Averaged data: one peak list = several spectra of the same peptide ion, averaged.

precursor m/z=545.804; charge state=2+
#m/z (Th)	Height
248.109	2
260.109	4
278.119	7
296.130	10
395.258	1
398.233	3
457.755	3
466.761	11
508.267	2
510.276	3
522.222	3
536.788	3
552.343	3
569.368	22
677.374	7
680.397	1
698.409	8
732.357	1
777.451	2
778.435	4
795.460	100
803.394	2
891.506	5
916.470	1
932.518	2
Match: ASHPEPLALR, almost certain, 99%
Mods: none | Theoretical neutral mass: 1089.5931 Da | Order not shown by the fragments: P6-L7
Peak annotations: 569.368 is y5 | 698.409 is y6 | 795.460 is y7 | 398.233 is y7^2 | 932.518 is y8 | 466.761 is y8^2 | 510.276 is y9^2 | 296.130 is b3 | 522.222 is b5 | 732.357 is b7 | 803.394 is b8 | 916.470 is b9 | 552.343 is y5-NH3 | 680.397 is y6-H2O | 777.451 is y7-H2O | 778.435 is y7-NH3 | 457.755 is y8-H2O^2 | 278.119 is b3-H2O | 536.788 is parent-H2O^2 | 395.258 is int. PLAL | 508.267 is int. PEPLA

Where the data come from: Taxon: Zea mays. Method used for fragmentation: CID.